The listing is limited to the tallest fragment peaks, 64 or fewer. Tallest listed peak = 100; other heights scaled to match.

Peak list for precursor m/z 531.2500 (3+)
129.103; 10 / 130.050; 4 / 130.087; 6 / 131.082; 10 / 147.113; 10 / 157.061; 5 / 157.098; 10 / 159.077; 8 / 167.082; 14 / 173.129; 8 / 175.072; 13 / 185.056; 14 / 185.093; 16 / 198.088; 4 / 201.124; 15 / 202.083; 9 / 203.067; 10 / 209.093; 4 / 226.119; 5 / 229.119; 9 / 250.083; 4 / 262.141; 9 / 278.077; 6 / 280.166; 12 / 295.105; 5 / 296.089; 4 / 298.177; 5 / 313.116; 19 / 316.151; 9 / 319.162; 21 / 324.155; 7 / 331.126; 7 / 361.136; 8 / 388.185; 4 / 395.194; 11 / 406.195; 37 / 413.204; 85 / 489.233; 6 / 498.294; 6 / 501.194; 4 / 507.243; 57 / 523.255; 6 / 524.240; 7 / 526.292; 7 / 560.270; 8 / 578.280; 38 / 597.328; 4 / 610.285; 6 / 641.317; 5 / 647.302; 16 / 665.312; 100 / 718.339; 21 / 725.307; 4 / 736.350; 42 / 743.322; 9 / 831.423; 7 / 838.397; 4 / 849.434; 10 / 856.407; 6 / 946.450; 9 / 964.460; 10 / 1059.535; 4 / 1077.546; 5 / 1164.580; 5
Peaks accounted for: 147.113 -> y1+ +K; 262.141 -> y2+ +D; 319.162 -> y3+ +G; 406.195 -> y4+ +S; 507.243 -> y5+ +T; 578.280 -> y6+ +A; 665.312 -> y7+ +S; 736.350 -> y8+ +A; 849.434 -> y9+ +L; 964.460 -> y10+ +D; 1077.546 -> y11+ +L; 1164.580 -> y12+ +S; 203.067 -> b2+ +DS; 331.126 -> b3+ +Q; 743.322 -> b7+; 856.407 -> b8+ +L; 129.103 -> y1-H2O+; 130.087 -> y1-NH3+; 388.185 -> y4-H2O+; 489.233 -> y5-H2O+; 560.270 -> y6-H2O+; 647.302 -> y7-H2O+; 324.155 -> y7-H2O++; 718.339 -> y8-H2O+; 831.423 -> y9-H2O+; 946.450 -> y10-H2O+; 1059.535 -> y11-H2O+; 185.056 -> b2-H2O+; 313.116 -> b3-H2O+; 610.285 -> b6-H2O+; 725.307 -> b7-H2O+; 838.397 -> b8-H2O+; 175.072 -> a2+; 131.082 -> int AS-CO; 157.098 -> int PS-CO; 159.077 -> int AS; 167.082 -> int PS-H2O; 173.129 -> int SL-CO; 185.093 -> int PS; 201.124 -> int SL; 226.119 -> int QP; 229.119 -> int LD; 280.166 -> int PSL-H2O; 298.177 -> int PSL; 316.151 -> int SLD; 361.136 -> int TSGD; 413.204 -> int PSLD; 526.292 -> int PSLDL; 597.328 -> int PSLDLA
Candidates:
1. DSQPSLDLASATSGDK	90%
Mods: none
Theoretical neutral mass: 1590.7373 Da
Precursor mass error: -5.7 ppm
Order taken from the database: D1-S2

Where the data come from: Sampled organism(s): Homo sapiens. The enzyme used for digestion was trypsin. Fragmentation by HCD.